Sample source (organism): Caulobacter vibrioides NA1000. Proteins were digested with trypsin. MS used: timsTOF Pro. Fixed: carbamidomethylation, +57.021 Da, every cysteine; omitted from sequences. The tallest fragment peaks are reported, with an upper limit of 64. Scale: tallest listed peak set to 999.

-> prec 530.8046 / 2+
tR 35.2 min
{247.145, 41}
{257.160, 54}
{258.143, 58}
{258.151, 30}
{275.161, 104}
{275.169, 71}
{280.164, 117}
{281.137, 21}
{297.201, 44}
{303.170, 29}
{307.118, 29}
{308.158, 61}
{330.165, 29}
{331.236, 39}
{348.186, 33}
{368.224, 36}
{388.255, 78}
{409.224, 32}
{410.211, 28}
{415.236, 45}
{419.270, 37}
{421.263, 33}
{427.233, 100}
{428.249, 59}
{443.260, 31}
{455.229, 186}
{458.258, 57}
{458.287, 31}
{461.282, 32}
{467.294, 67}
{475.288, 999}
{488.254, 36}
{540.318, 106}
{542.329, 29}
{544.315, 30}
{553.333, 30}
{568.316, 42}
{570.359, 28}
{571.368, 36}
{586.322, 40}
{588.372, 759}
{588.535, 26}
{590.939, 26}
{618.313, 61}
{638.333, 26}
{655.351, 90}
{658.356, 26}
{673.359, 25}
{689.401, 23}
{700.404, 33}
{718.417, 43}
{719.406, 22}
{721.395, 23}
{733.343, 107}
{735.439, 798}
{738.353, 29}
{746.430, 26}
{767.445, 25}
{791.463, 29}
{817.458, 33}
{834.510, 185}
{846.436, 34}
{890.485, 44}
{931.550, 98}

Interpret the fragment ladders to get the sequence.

The uncharged mass of the precursor at m/z 530.8046 (2+) is 1059.595 Da.

From a start of water plus a proton (19.018), the y ions read from the C-terminal end:
y2 275.169: +256.151 = possibly K + Q
y3 388.255: +113.086 = L/I
y4 475.288: +87.033 = S
y5 588.372: +113.084 = L/I
y6 735.439: +147.067 = F
y7 834.510: +99.071 = V
y8 931.550: +97.040 = P
From the final y ion to the full peptide (MH+): 129.05 = E

Reading the b ions from the N-terminus, with a proton (1.007) as the start:
b? 586.322: +585.315 = an unresolved gap
b? 673.359: +87.037 = S
Gap from the last b ion to MH+ - H2O: 369.23 = an unresolved gap

Sequence with mass gaps: EPVFLSL(256.151 Da). Each L may be isoleucine.

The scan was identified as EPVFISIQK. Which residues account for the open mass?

QK weighs 256.154, for the gap of 256.151.
Its calculated mass is 1059.596 Da, and the precursor gives 1059.595.

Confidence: 0.99
Peak assignments: 475.288 (y4); 735.439 (y6); 588.372 (y5); 455.229 (b4-H2O); 834.510 (y7); 931.550 (y8); 655.351 (b6-H2O); 388.255 (y3); 275.169 (y2); 308.158 (b3-H2O); 258.143 (y2-NH3); 458.258 (y4-NH3); 257.160 (y2-H2O); 718.417 (y6-NH3); 568.316 (b5-H2O); 247.145 (internal VF); 586.322 (b5); 368.224 (y6 2+); 544.315 (internal PVFIS); 570.359 (y5-H2O); 673.359 (b6)